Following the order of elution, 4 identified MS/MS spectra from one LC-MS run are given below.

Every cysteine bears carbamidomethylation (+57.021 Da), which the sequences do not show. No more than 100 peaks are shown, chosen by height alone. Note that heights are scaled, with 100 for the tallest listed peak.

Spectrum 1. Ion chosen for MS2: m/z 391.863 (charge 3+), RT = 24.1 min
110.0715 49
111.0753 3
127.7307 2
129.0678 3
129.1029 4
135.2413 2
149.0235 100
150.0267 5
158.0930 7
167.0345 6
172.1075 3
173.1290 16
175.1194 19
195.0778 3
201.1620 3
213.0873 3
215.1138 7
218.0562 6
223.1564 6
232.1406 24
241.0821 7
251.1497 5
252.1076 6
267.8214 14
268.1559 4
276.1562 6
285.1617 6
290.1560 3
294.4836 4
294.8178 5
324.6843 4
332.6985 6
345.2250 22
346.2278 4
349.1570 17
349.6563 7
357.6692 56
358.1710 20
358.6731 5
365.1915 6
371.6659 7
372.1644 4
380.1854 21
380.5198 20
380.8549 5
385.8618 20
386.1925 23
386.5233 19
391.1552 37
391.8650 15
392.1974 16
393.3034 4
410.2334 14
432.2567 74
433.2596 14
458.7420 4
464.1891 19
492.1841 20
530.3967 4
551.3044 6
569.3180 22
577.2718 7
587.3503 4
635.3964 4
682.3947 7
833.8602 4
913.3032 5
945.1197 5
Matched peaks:
175.12	y1 +R
232.14	y2 +G
345.23	y3 +L
432.26	y4 +S
569.32	y5 +H
285.16	y5++
682.39	y6 +L
410.23	y7++ +H
241.08	b2 +[Gln->pyro-Glu]-QE
492.18	b4 +NH
371.67	b6++ +LH
158.09	y1-NH3
215.11	y2-NH3
551.30	y5-H2O
276.16	y5-H2O++
332.70	y6-H2O++
458.74	y8-NH3++
213.09	a2
464.19	a4
385.86	precursor-H2O+++
386.19	precursor-NH3+++
391.87	precursor+++
223.16	internal HL-CO
251.15	internal HL
252.11	internal NH
365.19	internal NHL
110.07	imm. H
111.08	imm. H 13C
346.23	y3 13C
372.16	b6++ 13C
386.52	precursor-NH3+++ 13C
392.20	precursor+++ 13C
433.26	y4 13C
Candidates: {"[Gln->pyro-Glu]-QENHLHSLGR": 0.99}
PTMs: cyclisation to pyroglutamate on the N-terminus
Chemical formula: C49H76N18O16
Order taken from the database: Q1-E2

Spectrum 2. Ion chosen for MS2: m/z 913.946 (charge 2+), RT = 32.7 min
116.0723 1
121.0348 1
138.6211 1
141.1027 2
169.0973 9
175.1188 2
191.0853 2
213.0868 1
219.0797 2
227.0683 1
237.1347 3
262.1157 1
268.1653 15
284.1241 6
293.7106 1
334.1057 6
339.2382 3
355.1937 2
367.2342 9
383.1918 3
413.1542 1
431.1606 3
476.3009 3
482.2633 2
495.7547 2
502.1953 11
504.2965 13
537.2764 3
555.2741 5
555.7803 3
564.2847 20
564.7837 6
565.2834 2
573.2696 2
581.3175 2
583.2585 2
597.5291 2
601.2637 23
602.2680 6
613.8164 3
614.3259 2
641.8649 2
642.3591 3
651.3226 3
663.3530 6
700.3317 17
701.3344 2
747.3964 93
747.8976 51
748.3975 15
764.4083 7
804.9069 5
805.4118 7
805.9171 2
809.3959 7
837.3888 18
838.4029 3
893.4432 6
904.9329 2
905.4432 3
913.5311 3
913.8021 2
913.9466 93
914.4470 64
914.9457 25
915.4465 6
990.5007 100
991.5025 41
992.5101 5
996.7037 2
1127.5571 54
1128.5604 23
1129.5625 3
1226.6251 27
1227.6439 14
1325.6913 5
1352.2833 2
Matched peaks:
175.12	y1 +R
537.28	y5
651.32	y6 +N
764.41	y7 +L
893.44	y8 +E
990.50	y9 +P
495.75	y9++
1127.56	y10 +H
564.28	y10++
1226.63	y11 +V
613.82	y11++
1325.69	y12 +V
663.35	y12++
747.40	y14++ +PA
804.91	y15++ +D
219.08	b2 +SM
334.11	b3 +D
431.16	b4 +P
502.20	b5 +A
601.26	b6 +V
700.33	b7 +V
837.39	b8 +H
555.27	y10-H2O++
583.26	b6-H2O
191.09	a2
573.27	a6
809.40	a8
904.93	precursor-H2O++
913.95	precursor++
141.10	internal PA-CO
169.10	internal PA
213.09	internal DP
237.13	internal VH
268.17	internal PAV
284.12	internal DPA
367.23	internal PAVV
383.19	internal DPAV
555.78	y10-H2O++ 13C
564.78	y10++ 13C
565.28	y10++ 13C2
602.27	b6 13C
701.33	b7 13C
747.90	y14++ 13C
748.40	y14++ 13C2
805.41	y15++ 13C
805.92	y15++ 13C2
914.45	precursor++ 13C
914.95	precursor++ 13C2
915.45	precursor++ 13C3
991.50	y9 13C
992.51	y9 13C2
1128.56	y10 13C
1129.56	y10 13C2
Candidates: {"SMDPAVVHPELNGAAYR": 0.99}
PTMs: none
Chemical formula: C79H123N23O25S
Organism: Homo sapiens
Order taken from the database: S1-M2, G13-Y16

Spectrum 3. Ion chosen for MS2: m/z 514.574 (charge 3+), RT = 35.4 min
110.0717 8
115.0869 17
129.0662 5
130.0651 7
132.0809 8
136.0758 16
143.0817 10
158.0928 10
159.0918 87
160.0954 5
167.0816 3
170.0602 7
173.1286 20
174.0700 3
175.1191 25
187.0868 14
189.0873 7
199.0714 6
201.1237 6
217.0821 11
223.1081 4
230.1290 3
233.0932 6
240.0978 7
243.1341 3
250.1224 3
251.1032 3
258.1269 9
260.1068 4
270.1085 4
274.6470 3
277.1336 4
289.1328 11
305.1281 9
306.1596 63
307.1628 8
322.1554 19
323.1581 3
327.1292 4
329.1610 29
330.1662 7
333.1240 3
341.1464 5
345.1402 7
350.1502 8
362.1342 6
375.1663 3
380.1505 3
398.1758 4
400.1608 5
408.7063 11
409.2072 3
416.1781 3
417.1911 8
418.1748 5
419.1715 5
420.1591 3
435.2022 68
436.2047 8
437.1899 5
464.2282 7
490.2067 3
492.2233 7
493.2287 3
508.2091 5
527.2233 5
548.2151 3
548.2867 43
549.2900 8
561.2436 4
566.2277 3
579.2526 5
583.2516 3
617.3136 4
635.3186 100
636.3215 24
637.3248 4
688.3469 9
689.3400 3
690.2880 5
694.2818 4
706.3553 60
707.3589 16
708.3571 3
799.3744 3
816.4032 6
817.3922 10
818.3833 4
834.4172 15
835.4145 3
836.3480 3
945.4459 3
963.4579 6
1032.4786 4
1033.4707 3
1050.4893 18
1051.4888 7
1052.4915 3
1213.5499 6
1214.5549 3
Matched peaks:
175.12	y1 +R
306.16	y2 +M
435.20	y3 +E
548.29	y4 +I
274.65	y4++
635.32	y5 +S
706.36	y6 +A
834.42	y7 +Q
963.46	y8 +E
1050.49	y9 +S
1213.55	y10 +Y
143.08	b2 +AA
329.16	b3 +W
492.22	b4 +Y
579.25	b5 +S
158.09	y1-NH3
289.13	y2-NH3
417.19	y3-H2O
418.17	y3-NH3
617.31	y5-H2O
688.35	y6-H2O
816.40	y7-H2O
817.39	y7-NH3
408.71	y7-H2O++
945.45	y8-H2O
1032.48	y9-H2O
561.24	b5-H2O
690.29	b6-H2O
115.09	a2
464.23	a4
173.13	internal SI-CO
189.09	internal SE-CO
199.07	internal SE-H2O
201.12	internal SI
217.08	internal SE
223.11	internal YS-CO
233.09	internal YS-H2O
243.13	internal IE
251.10	internal YS
322.16	internal WY-CO
327.13	internal SEQ-H2O
330.17	internal SIE
345.14	internal SEQ
350.15	internal WY
416.18	internal SEQA
566.23	internal WYSE
136.08	imm. Y
159.09	imm. W
160.10	imm. W 13C
307.16	y2 13C
323.16	internal WY-CO 13C
409.21	y7-H2O++ 13C
436.20	y3 13C
493.23	b4 13C
549.29	y4 13C
636.32	y5 13C
637.32	y5 13C2
707.36	y6 13C
708.36	y6 13C2
835.41	y7 13C
1051.49	y9 13C
1052.49	y9 13C2
1214.55	y10 13C
Candidates: {"AAWYSEQASIEMR": 0.99}
PTMs: none
Chemical formula: C67H100N18O22S
Organism: Homo sapiens
Order taken from the database: none

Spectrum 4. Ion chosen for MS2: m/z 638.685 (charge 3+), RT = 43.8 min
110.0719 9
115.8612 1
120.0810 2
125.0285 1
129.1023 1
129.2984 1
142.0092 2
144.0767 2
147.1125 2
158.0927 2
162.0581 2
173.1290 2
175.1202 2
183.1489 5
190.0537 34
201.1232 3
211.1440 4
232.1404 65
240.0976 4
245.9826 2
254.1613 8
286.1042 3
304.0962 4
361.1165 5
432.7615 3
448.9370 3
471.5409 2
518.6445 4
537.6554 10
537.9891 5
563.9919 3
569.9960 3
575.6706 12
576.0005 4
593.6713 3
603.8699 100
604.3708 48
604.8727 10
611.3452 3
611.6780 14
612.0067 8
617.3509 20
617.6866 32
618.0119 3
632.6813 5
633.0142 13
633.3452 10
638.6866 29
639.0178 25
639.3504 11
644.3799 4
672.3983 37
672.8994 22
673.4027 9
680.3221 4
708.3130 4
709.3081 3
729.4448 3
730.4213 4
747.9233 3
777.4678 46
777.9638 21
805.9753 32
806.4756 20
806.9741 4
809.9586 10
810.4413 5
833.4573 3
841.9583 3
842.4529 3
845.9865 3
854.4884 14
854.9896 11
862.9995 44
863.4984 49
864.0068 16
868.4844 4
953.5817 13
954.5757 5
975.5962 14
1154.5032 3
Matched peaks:
175.12	y1 +R
232.14	y2 +G
644.38	y6
953.58	y9 +PLV
603.87	y11++ +PR
672.40	y12++ +H
777.47	y14++ +PL
518.64	y14+++
805.98	y15++ +G
537.66	y15+++
863.00	y16++ +N
575.67	y16+++
190.05	b1 +[Acetyl]-M[Oxidation]
304.10	b2 +N
361.12	b3 +G
708.31	b6 +PLH
841.96	b15++
158.09	y1-NH3
854.49	y16-NH3++
240.10	b2-CH4SO
162.06	a1
680.32	a6
617.35	precursor-CH4SO+++
632.68	precursor-H2O+++
633.01	precursor-NH3+++
638.69	precursor+++
183.15	internal PL-CO
211.14	internal PL
254.16	internal PR
110.07	imm. H
537.99	y15+++ 13C
576.00	y16+++ 13C
604.37	y11++ 13C
604.87	y11++ 13C2
617.69	precursor-CH4SO+++ 13C
633.35	precursor-NH3+++ 13C
639.02	precursor+++ 13C
639.35	precursor+++ 13C2
672.90	y12++ 13C
673.40	y12++ 13C2
777.96	y14++ 13C
806.48	y15++ 13C
806.97	y15++ 13C2
842.45	b15++ 13C
854.99	y16-NH3++ 13C
863.50	y16++ 13C
864.01	y16++ 13C2
Candidates: {"[Acetyl]-M[Oxidation]NGPLHPRPLVALLDGR": 0.99}
PTMs: acetylation on the N-terminus and oxidation on M1
Chemical formula: C84H140N26O23S
Order taken from the database: P4-L5, P7-R8, P9-V11, A12-D15

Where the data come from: The sample was sourced from Homo sapiens. MS/MS fragmentation: HCD.